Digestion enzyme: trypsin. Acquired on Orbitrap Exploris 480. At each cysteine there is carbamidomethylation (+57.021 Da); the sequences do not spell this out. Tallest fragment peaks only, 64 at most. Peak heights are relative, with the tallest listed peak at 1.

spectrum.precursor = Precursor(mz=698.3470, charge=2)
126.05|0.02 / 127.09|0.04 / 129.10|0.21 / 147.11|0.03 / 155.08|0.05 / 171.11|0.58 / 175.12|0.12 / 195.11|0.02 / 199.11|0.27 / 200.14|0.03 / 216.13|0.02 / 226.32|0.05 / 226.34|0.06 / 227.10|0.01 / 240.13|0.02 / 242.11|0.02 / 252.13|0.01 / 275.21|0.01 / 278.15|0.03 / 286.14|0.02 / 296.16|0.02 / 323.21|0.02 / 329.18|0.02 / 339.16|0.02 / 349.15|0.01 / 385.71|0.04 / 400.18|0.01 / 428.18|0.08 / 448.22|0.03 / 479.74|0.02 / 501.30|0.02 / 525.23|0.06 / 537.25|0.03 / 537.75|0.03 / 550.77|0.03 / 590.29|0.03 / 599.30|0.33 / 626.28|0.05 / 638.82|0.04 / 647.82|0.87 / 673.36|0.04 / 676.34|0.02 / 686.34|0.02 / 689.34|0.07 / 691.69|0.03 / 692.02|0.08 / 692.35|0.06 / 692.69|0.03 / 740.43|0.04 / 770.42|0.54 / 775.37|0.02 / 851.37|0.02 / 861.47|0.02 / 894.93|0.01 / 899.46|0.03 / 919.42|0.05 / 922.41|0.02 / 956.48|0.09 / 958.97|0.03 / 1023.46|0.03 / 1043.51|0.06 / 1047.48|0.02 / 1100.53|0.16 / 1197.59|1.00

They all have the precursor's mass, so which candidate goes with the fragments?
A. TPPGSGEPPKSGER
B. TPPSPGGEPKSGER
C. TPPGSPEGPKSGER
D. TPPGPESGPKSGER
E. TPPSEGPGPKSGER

A: TPPGSGEPPKSGER.

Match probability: 0.99
Fragment ions:
1197.59 y12
647.82 y13 2+
171.11 a2
770.42 y7
599.30 y12 2+
199.11 b2
1100.53 y11
175.12 y1
956.48 y9
428.18 int(PGSGE)
689.34 prec-H2O 2+
1043.51 y10
525.23 int(PPGSGE)
155.08 int(PG)
626.28 b7
638.82 y13-H2O 2+
385.71 y7 2+
673.36 y6
127.09 int(PG-CO)
899.46 y8
448.22 y4
278.15 b3-H2O
590.29 y12-H2O 2+
550.77 y11 2+
195.11 int(PP)
296.16 b3
216.13 int(KS)
242.11 int(PGS)
323.21 int(PPK)
339.16 int(PPGS)
227.10 int(EP)
252.13 int(PPG)